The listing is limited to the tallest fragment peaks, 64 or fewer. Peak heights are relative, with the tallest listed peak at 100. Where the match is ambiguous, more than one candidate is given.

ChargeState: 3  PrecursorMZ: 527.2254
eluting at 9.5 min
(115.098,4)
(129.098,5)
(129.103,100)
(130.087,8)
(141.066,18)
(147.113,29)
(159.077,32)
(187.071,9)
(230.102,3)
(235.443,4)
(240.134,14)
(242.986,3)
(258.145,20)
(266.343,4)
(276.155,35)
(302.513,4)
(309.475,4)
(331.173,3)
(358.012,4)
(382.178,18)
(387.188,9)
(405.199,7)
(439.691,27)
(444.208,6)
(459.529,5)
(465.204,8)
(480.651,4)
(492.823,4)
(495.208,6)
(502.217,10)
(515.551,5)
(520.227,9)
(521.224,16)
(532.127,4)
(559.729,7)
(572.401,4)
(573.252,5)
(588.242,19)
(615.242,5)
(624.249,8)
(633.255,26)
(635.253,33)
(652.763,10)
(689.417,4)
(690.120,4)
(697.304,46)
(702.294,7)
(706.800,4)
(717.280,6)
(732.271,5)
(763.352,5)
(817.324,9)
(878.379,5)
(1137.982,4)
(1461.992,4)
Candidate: GEKEEEDKDDEEK (70%) / GEKEEEN(+0.98)KDDEEK (20%)
Peaks accounted for for the leading candidate: 129.103 [y1-18] | 130.087 [y1-17] | 147.113 [y1] | 159.077 [a2] | 187.071 [b2] | 258.145 [y2-18] | 276.155 [y2] | 382.178 [y6^2] | 387.188 [y3-18] | 405.199 [y3] | 439.691 [y7^2] | 444.208 [b4] | 465.204 [y11^3] | 495.208 [y8-18^2] | 502.217 [y4-18] | 520.227 [y4] | 521.224 [precursor-18^3] | 559.729 [y9-18^2] | 573.252 [b5] | 588.242 [b10^2] | 624.249 [y10-18^2] | 633.255 [y10^2] | 635.253 [y5] | 652.763 [b11^2] | 697.304 [y11^2] | 702.294 [b6] | 717.280 [b12^2] | 763.352 [y6] | 817.324 [b7] | 878.379 [y7]

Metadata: The sample was obtained from Homo sapiens. SILAC-labelled U2OS cells; tryptic digest; TiO2 phosphopeptide enrichment (two rounds); SCX fractionation into 5 fractions; LC-MS/MS on Q Exactive. Sample conditions: strain: U2OS; material: cells; time: 2 h; extract: TiO2 phosphopeptide enrichment; method: SILAC; Q Exactive; fraction: TiO2 round 1, SCX fraction 03. Proteins were subjected to digestion with trypsin. Fragmentation = HCD.